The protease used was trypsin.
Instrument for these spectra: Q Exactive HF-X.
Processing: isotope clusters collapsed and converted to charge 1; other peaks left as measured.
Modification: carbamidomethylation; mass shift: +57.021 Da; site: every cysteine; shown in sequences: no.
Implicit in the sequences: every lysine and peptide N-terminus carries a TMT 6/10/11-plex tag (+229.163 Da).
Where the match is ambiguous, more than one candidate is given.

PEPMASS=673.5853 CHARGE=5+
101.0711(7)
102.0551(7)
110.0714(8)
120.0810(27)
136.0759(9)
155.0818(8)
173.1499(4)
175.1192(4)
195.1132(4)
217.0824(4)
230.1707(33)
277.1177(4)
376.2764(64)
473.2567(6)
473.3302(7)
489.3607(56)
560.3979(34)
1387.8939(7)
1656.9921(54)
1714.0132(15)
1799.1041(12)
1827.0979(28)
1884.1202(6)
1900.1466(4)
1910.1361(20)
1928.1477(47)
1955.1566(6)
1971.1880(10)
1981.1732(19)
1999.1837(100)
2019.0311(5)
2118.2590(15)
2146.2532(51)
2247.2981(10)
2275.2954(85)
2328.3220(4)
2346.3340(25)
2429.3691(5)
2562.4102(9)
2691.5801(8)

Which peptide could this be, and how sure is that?
GADKTVKGPDGLTAFEATDNQAIK (confidence 99%)

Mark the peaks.
376.2764: y1 | 489.3607: y2 | 560.3979: y3 | 473.2567: b3 | 1387.8939: b7 | 1656.9921: b10 | 1714.0132: b11 | 1827.0979: b12 | 1928.1477: b13 | 1999.1837: b14 | 2146.2532: b15 | 2275.2954: b16 | 2346.3340: b17 | 2562.4102: b19 | 1910.1361: b13-H2O | 1981.1732: b14-H2O | 2328.3220: b17-H2O | 2429.3691: b18-H2O | 1799.1041: a12 | 1900.1466: a13 | 1971.1880: a14 | 2118.2590: a15 | 2247.2981: a16 | 155.0818: GP internal | 217.0824: TD internal | 277.1177: FE internal | 101.0711: immonium Q | 102.0551: immonium E | 120.0810: immonium F | 230.1707: cleaved tag